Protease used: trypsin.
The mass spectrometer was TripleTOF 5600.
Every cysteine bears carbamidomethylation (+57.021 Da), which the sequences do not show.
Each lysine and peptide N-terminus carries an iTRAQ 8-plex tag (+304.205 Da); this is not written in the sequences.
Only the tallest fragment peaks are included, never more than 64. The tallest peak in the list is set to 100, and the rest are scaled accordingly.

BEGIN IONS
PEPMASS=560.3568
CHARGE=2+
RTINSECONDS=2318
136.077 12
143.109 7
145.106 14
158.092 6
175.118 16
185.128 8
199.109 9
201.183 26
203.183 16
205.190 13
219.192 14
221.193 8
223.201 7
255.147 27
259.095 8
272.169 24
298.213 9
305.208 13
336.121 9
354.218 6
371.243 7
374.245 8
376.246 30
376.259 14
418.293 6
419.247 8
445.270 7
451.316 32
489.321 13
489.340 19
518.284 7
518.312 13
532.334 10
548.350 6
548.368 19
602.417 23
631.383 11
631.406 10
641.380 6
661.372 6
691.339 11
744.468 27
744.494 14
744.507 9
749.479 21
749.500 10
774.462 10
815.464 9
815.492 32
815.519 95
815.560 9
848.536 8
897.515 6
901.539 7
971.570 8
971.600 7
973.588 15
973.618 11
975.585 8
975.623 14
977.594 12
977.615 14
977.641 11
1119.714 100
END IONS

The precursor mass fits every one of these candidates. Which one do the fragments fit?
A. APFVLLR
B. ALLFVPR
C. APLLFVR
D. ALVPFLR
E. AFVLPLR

Selected: B, ALLFVPR. b and y ions matched to peaks: 3 for A, 10 for B, 3 for C, 6 for D and 3 for E.

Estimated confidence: very high
Marked peaks: 158.092 = y1-NH3 | 175.118 = y1 | 255.147 = y2-NH3 | 272.169 = y2 | 354.218 = y3-NH3 | 371.243 = y3 | 374.245 = internal-LLF | 376.246 = b1 | 489.340 = b2 | 518.312 = y4 | 602.417 = b3 | 631.383 = y5 | 744.468 = y6 | 749.479 = b4 | 848.536 = b5 | 1119.714 = precursor